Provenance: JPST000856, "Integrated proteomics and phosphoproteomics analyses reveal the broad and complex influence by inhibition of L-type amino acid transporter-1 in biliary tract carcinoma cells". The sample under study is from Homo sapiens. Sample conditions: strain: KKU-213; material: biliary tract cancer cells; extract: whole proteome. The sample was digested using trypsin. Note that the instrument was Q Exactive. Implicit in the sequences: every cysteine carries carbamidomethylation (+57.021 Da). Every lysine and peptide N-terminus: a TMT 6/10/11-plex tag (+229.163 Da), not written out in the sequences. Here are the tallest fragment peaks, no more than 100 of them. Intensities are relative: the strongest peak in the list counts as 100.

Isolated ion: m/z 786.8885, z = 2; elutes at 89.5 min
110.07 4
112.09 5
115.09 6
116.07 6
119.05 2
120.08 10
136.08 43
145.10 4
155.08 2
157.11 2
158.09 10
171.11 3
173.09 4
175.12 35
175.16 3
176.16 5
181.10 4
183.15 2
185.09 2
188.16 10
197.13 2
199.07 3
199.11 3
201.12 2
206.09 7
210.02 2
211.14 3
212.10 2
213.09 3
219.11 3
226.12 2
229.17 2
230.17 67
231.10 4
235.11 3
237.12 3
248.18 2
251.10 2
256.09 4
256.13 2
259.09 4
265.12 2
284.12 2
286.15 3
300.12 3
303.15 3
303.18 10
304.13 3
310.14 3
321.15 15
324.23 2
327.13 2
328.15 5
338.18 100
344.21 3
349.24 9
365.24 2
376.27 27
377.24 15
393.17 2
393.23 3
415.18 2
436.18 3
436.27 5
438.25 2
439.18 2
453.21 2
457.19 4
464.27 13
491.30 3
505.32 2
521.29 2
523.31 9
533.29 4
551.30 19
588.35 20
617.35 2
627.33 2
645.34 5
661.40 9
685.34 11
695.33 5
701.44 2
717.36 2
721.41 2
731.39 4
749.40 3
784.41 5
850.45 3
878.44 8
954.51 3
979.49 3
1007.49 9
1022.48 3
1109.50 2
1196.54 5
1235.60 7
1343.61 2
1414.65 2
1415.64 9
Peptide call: FSSPTEELDYR
Confidence: almost certain, 99%
Formula: C67[13C]4H106N15[15N]O24 | Precursor mass error: -2.9 ppm | Matched intensity: 65% | Backbone bonds with an ion: 9 of 10 | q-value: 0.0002 | Neutral mass: 1571.762 Da | Order not fixed by the main ion series: P4-T5
Peak annotations: 175.12 (y1), 338.18 (y2), 453.21 (y3), 695.33 (y5), 1022.48 (y8), 1109.50 (y9), 1196.54 (y10), 377.24 (b1), 464.27 (b2), 551.30 (b3), 749.40 (b5), 878.44 (b6), 1007.49 (b7), 1235.60 (b9), 157.11 (y1-H2O), 158.09 (y1-NH3), 321.15 (y2-NH3), 436.18 (y3-NH3), 533.29 (b3-H2O), 731.39 (b5-H2O), 349.24 (a1), 436.27 (a2), 523.31 (a3), 721.41 (a5), 850.45 (a6), 979.49 (a7), 171.11 (int(PT-CO)), 181.10 (int(PT-H2O)), 185.09 (int(SP)), 199.11 (int(PT)), 213.09 (int(TE-H2O)), 231.10 (int(TE)), 259.09 (int(EE)), 310.14 (int(PTE-H2O)), 328.15 (int(PTE)), 415.18 (int(SPTE)), 457.19 (int(PTEE)), 112.09 (immonium R-NH3), 120.08 (immonium F), 136.08 (immonium Y), 230.17 (tag ion)